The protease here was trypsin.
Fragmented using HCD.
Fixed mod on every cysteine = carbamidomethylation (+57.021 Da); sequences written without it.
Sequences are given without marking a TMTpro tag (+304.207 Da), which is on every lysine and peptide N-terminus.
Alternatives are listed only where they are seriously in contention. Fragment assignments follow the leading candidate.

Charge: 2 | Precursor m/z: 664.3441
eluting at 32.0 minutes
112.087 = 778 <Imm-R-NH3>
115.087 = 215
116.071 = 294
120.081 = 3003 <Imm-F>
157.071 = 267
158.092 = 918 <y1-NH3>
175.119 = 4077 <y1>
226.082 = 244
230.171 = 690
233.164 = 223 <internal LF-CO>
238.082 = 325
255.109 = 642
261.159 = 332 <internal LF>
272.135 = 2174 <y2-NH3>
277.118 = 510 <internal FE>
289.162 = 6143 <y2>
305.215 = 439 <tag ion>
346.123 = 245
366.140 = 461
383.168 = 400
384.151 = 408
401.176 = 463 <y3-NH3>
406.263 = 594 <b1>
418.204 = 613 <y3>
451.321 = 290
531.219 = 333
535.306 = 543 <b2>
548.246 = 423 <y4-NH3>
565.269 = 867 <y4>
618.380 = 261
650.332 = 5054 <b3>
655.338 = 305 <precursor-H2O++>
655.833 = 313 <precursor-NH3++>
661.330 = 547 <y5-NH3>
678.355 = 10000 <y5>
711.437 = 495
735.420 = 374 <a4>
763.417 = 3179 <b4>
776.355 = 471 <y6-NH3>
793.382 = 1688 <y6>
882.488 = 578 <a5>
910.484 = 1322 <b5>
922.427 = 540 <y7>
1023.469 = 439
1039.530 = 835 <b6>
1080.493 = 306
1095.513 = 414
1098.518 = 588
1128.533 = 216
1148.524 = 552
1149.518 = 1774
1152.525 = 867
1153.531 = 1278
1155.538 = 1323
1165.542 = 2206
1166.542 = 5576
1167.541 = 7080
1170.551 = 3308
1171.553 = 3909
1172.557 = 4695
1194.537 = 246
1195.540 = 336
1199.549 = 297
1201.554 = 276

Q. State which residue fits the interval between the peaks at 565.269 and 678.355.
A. The gap comes to 113.086. The residue that fits is leucine or isoleucine (L/I), residue mass 113.084.

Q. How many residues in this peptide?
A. 8 residues long.

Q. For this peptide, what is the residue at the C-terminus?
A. The residue is arginine (R).

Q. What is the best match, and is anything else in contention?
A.
1. TEDLFENR (0.99)

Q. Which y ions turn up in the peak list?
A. y1, y2, y3, y4, y5, y6 and y7.

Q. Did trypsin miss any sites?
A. No.